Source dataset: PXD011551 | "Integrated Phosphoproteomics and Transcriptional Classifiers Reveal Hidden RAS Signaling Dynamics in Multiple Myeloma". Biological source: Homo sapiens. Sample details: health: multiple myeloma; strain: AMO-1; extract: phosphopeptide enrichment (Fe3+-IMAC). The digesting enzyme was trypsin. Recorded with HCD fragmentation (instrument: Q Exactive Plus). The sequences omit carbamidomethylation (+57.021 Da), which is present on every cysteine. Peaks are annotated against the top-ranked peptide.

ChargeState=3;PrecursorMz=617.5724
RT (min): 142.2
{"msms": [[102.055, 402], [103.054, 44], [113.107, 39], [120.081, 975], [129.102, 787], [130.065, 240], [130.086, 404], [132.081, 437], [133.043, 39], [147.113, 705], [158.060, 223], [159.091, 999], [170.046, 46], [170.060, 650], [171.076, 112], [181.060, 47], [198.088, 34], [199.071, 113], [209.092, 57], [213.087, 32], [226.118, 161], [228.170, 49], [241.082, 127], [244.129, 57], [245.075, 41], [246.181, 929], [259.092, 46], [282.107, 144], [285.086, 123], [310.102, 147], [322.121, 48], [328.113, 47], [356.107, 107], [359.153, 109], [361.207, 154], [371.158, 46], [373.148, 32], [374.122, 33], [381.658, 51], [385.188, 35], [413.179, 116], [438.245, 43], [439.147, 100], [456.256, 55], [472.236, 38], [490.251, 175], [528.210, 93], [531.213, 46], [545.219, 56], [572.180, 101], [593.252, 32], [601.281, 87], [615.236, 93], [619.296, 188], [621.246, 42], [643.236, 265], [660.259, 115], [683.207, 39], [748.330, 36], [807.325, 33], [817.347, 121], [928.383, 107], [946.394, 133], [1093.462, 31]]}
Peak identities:
147.113: y1 +K
246.181: y2 +V
361.207: y3 +D
490.251: y4 +E
619.296: y5 +E
748.330: y6 +E
660.259: b5
807.325: b6 +F
129.102: y1-H2O
130.086: y1-NH3
228.170: y2-H2O
472.236: y4-H2O
601.281: y5-H2O
817.347: y7-H3PO4
946.394: y8-H3PO4
1093.462: y9-H3PO4
413.179: b3-NH3
528.210: b4-NH3
643.236: b5-NH3
322.121: b5-NH3^2+
241.082: int(EE-H2O)
244.129: int(DK)
245.075: int(ED)
259.092: int(EE)
359.153: int(DKD)
102.055: imm. E
120.081: imm. F
159.091: imm. W
Best hit: WDKDDFES[Phospho]EEEDVK - 0.99
Mods: phosphorylation on S8 | Formula: C76H108N17O35P | Calculated mass: 1849.6931 Da | Share of listed intensity explained: 66% | Backbone bonds with an ion: 8 of 13 | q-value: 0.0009 | Protein match: E3 ubiquitin-protein ligase RBBP6 (RBBP6, Q7Z6E9) | Position in protein: 1321-1334 | Protein's organism: Homo sapiens | Observed mass: 1849.695 Da